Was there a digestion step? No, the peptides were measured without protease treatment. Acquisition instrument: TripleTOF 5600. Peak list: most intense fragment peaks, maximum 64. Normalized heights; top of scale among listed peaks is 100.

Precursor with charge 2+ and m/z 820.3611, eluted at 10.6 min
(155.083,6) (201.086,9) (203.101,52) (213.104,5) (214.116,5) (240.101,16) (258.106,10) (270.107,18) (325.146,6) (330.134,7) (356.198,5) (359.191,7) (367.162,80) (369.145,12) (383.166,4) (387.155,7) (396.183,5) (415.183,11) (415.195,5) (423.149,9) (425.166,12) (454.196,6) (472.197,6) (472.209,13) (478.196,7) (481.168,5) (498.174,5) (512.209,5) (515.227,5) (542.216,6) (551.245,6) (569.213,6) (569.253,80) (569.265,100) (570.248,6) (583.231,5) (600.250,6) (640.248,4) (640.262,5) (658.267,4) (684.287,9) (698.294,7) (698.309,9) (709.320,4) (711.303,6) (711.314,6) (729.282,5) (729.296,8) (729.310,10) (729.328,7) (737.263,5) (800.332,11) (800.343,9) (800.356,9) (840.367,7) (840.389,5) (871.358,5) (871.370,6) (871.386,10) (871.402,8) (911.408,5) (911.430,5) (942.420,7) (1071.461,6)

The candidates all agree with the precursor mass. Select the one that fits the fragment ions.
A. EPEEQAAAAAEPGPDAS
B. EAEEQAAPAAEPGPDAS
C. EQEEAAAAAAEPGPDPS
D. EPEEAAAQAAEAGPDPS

Candidate C, EQEEAAAAAAEPGPDPS. The b and y ion matches total 1 for A, 5 for B, 15 for C and 5 for D.

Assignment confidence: 99%
Fragment annotation: {"367.162": "int PGPD", "569.253": "y6", "203.101": "y2", "270.107": "int GPD", "240.101": "b2-H2O", "472.209": "y5", "369.145": "b3-H2O", "415.183": "y4", "729.310": "b7", "258.106": "b2", "871.386": "b9", "800.343": "b8", "201.086": "int EA", "387.155": "b3", "698.294": "y7", "942.420": "b10", "840.367": "y9", "454.196": "y5-H2O", "1071.461": "b11", "711.303": "b7-H2O", "569.213": "b5-H2O", "155.083": "int PG", "551.245": "y6-H2O", "640.262": "b6-H2O", "498.174": "b4-H2O", "911.408": "y10", "658.267": "b6"}